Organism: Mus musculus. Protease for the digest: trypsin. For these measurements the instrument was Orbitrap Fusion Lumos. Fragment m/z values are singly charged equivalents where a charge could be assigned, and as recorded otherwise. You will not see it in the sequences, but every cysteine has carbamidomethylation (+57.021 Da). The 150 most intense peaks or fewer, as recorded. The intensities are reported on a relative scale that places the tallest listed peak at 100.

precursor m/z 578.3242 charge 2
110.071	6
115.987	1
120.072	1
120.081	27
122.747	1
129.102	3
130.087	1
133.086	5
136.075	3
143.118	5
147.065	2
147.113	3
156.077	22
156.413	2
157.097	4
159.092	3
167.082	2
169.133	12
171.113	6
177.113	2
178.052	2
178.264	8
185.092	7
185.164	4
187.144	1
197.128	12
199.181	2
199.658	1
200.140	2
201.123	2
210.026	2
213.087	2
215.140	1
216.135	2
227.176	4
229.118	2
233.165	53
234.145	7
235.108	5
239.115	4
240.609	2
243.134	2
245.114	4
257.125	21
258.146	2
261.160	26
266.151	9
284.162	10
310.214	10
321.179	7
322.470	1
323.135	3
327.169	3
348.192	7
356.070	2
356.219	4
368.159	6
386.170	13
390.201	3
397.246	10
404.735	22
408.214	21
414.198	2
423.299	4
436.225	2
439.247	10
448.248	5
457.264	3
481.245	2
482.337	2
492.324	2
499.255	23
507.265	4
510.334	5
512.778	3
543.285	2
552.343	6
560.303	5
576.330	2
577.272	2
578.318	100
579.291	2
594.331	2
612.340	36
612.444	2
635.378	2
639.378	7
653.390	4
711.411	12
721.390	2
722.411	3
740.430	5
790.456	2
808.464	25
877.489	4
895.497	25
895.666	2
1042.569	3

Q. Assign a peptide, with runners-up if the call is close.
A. LFSPVLLETH
Est. probability: 99%

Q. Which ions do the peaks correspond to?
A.
mz,ion
110.071,immonium H
120.081,immonium F
156.077,y1
157.097,internal-SP-CO
167.082,internal-SP-H2O
169.133,internal-PV-CO
185.092,internal-SP
197.128,internal-PV
199.181,internal-LL-CO
215.140,internal-LE-CO
227.176,internal-LL
233.165,a2
235.108,internal-FS
239.115,y2-H2O
243.134,internal-LE
257.125,y2
261.160,b2
266.151,internal-SPV-H2O
284.162,internal-SPV
310.214,internal-PVL
348.192,b3
356.219,internal-LLE
368.159,y3-H2O
386.170,y3
397.246,internal-SPVL
404.735,y7^2
423.299,internal-PVLL
439.247,y8-H2O^2
448.248,y8^2
481.245,y4-H2O
499.255,y4
512.778,y9-H2O^2
552.343,internal-PVLLE
594.331,y5-H2O
612.340,y5
639.378,b6-H2O
653.390,internal-PVLLET
711.411,y6
790.456,y7-H2O
808.464,y7
877.489,y8-H2O
895.497,y8
1042.569,y9

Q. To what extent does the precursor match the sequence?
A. Since the calculated m/z is 578.3241, the error works out to +0.2 ppm.

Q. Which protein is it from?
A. Ubiquitin carboxyl-terminal hydrolase 26 (Usp26, Q99MX1), residues 253 to 262.

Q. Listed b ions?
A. b2 and b3.

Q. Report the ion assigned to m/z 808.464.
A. Identity of m/z 808.464: y7 - the last 7 residues (PVLLETH), charge 1+.